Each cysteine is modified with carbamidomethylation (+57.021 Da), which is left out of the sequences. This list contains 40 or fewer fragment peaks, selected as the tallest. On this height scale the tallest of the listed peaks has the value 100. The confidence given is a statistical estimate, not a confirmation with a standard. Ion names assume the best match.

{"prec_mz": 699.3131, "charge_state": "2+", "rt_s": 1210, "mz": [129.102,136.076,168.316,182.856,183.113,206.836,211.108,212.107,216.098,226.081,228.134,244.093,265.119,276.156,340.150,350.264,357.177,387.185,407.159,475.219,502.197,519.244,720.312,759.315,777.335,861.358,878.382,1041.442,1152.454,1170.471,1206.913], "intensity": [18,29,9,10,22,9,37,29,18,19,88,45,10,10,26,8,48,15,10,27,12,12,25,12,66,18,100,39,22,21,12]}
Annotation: {"y2 +EK": 276.156, "y4 +NE": 519.244, "y6 +SN": 720.312, "y7 +G": 777.335, "y8 +T": 878.382, "y9 +Y": 1041.442, "y10 +E": 1170.471, "b2 +IN": 228.134, "b3 +E": 357.177, "y1-H2O": 129.102, "y3-H2O": 387.185, "y7-H2O": 759.315, "b2-NH3": 211.108, "b3-NH3": 340.150, "b8-H2O": 861.358, "internal-NE-CO": 216.098, "internal-NE-H2O": 226.081, "internal-NE": 244.093, "internal-YT": 265.119, "immonium Y": 136.076}
Possible sequences:
1) INEYTGSNNEEK (confidence 99%)
Modifications: none; Intensity explained: 79%; Neutral mass: 1396.612 Da; Order not fixed by the main ion series: I1-N2, S7-N8, N9-E10, E11-K12

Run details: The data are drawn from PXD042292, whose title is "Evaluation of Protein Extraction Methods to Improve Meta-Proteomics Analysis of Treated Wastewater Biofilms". The protease here was trypsin. The mass spectrometer was Q Exactive HF.